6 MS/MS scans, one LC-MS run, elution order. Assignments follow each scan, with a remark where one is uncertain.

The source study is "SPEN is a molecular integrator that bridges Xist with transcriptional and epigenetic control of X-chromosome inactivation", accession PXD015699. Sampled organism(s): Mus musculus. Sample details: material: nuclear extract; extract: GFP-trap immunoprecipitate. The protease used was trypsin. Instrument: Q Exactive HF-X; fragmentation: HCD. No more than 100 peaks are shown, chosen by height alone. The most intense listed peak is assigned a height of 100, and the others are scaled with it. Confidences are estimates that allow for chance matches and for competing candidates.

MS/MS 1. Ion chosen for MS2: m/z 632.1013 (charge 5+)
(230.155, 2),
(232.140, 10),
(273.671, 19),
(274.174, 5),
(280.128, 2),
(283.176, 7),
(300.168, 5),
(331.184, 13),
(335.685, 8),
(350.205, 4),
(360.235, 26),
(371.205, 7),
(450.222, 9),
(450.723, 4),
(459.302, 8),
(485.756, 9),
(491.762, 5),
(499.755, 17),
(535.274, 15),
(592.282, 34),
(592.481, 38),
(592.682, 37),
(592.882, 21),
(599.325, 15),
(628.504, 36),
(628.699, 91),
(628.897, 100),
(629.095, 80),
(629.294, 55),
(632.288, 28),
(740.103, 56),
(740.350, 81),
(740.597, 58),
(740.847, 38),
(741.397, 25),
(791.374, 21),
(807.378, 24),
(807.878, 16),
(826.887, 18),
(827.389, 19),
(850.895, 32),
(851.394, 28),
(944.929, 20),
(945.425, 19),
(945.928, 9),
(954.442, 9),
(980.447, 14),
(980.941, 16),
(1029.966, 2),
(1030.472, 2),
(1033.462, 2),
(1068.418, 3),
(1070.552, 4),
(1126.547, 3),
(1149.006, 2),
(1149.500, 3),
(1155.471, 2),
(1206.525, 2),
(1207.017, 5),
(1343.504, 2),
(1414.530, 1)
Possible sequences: no confident match
Measured neutral mass: 3155.470 Da

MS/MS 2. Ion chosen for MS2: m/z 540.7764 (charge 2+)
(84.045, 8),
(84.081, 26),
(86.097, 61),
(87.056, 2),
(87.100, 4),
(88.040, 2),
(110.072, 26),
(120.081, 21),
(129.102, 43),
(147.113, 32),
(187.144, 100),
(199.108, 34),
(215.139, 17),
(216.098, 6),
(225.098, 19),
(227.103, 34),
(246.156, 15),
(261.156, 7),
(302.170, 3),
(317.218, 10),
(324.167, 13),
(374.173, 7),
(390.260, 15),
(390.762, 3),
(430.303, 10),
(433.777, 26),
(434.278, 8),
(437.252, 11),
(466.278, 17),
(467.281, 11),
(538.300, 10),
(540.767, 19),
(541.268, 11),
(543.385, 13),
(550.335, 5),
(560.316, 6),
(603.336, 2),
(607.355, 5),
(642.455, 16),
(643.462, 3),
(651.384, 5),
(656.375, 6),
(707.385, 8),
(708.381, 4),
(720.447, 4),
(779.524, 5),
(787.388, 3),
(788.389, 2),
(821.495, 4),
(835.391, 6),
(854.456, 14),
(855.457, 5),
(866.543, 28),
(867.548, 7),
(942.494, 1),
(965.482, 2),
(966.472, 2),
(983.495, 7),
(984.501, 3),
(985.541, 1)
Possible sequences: no confident match
Measured neutral mass: 1079.538 Da

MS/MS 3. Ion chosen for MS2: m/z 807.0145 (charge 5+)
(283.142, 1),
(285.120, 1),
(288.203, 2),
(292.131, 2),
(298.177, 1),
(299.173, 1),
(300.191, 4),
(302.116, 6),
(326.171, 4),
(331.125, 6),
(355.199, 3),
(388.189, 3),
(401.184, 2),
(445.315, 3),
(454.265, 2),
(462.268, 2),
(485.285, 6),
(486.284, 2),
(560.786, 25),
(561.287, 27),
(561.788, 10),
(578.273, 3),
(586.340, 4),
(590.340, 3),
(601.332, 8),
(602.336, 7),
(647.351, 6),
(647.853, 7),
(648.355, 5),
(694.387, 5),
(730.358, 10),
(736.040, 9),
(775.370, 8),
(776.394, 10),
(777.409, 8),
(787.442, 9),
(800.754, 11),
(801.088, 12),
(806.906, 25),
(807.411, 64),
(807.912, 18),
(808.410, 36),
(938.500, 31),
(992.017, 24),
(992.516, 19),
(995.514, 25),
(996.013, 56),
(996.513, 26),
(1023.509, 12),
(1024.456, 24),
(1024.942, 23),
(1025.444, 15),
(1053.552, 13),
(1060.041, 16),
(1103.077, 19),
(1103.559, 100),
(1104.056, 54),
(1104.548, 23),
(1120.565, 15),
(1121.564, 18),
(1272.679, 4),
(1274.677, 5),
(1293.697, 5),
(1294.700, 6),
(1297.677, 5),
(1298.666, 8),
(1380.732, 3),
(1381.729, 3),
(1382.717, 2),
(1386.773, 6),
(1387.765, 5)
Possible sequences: no confident match
Measured neutral mass: 4030.036 Da

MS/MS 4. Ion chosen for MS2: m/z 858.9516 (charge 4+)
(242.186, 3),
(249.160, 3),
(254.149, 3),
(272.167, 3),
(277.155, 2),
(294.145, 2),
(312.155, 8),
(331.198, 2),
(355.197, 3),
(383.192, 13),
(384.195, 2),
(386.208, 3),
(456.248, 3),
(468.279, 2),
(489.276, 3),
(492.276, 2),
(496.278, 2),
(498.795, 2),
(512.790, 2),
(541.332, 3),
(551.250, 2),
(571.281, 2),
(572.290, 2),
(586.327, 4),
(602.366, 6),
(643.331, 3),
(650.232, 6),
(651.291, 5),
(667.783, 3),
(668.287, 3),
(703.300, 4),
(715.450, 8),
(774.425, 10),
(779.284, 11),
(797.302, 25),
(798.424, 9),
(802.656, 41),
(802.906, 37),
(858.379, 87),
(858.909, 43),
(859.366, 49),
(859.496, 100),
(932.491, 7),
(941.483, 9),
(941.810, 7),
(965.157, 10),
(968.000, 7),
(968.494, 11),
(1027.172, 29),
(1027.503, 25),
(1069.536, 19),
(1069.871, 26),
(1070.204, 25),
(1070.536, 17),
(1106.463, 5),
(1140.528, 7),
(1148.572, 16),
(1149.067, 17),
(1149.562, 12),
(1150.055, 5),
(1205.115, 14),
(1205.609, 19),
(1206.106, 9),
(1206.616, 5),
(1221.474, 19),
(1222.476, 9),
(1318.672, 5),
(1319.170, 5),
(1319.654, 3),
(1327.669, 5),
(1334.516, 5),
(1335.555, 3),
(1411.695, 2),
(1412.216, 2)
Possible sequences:
1) LIKGEAGQNLLETMAHDRLSQSGHMLLNLSR | probable, 90%
Calculated monoisotopic mass: 3431.7766 Da; Precursor error: +0.2 ppm; Measured neutral mass: 3431.777 Da
Assigned peaks:
mz,ion
456.248,b9++
489.276,y4
492.276,y8++
512.790,b10++
541.332,b5
602.366,y5
715.450,y6
798.424,b22+++
932.491,y16++
968.000,y17++
968.494,y17++ iso1
1069.536,y29+++
1069.871,y29+++ iso1
1070.204,y29+++ iso2
1070.536,y29+++ iso3
1148.572,y20++
1149.067,y20++ iso1
1149.562,y20++ iso2
1150.055,y20++ iso3
1205.115,y21++
1205.609,y21++ iso1
1206.106,y21++ iso2
1206.616,y21++ iso3
1318.672,y23++
1319.170,y23++ iso1

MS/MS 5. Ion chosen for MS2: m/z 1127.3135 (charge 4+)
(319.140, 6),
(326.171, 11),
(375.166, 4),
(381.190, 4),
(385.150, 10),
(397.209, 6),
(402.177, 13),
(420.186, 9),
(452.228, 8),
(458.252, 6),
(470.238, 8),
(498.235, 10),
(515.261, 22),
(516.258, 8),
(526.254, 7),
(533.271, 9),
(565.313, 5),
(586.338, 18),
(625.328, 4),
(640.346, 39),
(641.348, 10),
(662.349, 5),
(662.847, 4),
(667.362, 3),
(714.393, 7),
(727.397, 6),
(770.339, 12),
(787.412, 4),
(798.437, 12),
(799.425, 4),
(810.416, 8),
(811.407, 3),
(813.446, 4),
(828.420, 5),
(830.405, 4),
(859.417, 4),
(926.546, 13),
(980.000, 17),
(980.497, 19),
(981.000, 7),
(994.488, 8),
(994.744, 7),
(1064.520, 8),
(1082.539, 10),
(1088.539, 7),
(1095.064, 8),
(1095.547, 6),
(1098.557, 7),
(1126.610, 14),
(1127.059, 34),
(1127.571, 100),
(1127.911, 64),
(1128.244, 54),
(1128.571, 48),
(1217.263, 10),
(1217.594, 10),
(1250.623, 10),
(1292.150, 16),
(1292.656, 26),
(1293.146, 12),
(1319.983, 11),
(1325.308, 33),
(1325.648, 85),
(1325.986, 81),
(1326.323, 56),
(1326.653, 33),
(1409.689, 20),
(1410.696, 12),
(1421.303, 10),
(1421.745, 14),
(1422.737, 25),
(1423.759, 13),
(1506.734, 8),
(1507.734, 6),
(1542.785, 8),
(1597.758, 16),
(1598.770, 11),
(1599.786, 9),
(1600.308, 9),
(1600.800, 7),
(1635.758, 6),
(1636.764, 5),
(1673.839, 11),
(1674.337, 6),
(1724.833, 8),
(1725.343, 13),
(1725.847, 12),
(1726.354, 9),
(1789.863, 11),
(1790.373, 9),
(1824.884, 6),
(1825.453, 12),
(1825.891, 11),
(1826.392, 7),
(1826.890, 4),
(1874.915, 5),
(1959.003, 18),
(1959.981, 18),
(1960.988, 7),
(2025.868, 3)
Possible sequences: no confident match
Measured neutral mass: 4505.225 Da

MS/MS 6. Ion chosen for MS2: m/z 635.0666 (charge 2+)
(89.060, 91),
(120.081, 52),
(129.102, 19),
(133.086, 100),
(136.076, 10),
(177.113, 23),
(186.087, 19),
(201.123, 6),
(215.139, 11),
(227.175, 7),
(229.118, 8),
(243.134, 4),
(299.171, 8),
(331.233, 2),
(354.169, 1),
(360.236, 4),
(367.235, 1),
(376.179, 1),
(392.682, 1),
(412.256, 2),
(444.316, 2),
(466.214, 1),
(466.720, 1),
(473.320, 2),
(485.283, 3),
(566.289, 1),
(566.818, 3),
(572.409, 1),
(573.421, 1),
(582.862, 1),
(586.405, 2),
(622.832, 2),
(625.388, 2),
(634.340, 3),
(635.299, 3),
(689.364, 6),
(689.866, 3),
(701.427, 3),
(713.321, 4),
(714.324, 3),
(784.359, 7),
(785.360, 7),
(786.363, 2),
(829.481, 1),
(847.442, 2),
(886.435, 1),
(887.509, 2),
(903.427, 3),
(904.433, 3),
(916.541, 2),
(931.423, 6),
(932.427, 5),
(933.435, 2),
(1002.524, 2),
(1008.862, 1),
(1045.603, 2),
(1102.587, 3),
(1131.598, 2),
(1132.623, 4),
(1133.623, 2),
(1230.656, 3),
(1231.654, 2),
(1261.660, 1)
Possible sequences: not identified
Measured neutral mass: 1268.119 Da